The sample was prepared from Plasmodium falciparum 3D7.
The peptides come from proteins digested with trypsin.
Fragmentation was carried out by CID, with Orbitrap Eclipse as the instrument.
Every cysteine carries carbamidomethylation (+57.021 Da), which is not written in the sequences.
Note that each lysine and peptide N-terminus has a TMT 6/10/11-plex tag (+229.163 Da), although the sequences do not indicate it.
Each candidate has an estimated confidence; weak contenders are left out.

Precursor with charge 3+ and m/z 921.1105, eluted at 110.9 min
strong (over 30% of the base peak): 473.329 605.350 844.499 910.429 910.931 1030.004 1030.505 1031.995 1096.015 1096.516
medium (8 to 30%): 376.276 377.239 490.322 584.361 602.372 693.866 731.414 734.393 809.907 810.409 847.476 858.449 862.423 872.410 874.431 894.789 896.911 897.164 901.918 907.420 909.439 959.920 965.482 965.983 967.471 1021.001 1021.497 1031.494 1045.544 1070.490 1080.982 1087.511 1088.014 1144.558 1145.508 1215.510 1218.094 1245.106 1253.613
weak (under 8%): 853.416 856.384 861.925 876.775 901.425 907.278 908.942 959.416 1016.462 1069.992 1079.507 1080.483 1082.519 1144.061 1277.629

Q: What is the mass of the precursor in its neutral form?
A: Mass (neutral) 2760.310 Da, computed as (m/z − 1.00728) × 3.

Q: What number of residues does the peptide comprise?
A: The peptide is 19 residues long.

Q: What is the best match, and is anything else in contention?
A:
- FLDEIS(+79.97)EANRSACDLEEPK - firm, 99%

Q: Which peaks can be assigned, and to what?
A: [(376.276, "y1"), (473.329, "y2"), (602.372, "y3"), (731.414, "y4"), (844.499, "y5"), (1277.629, "y9"), (809.907, "y12++"), (874.431, "y13++"), (377.239, "b1"), (490.322, "b2"), (605.350, "b3"), (734.393, "b4"), (847.476, "b5"), (959.416, "b14++"), (1080.483, "b16++"), (584.361, "y3-H2O"), (908.942, "y14-H3PO4++"), (965.482, "y15-H3PO4++"), (1030.004, "y16-H3PO4++"), (1069.992, "y16-H2O++"), (1087.511, "y17-H3PO4++"), (1144.061, "y18-H3PO4++"), (1045.544, "b7-H3PO4"), (693.866, "b10-H3PO4++"), (910.429, "b14-H3PO4++"), (1031.494, "b16-H3PO4++"), (1096.015, "b17-H3PO4++"), (810.409, "y12++ M+1"), (909.439, "y14-H3PO4++ M+1"), (910.931, "b14-H3PO4++ M+1"), (965.983, "y15-H3PO4++ M+1"), (1030.505, "y16-H3PO4++ M+1"), (1031.995, "b16-H3PO4++ M+1"), (1070.490, "y16-H2O++ M+1"), (1080.982, "b16++ M+1"), (1088.014, "y17-H3PO4++ M+1"), (1096.516, "b17-H3PO4++ M+1")]

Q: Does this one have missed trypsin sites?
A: missed=1; after R10.

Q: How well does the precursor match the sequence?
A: The calculated m/z equals 921.1101; accordingly, the error equals +0.5 ppm.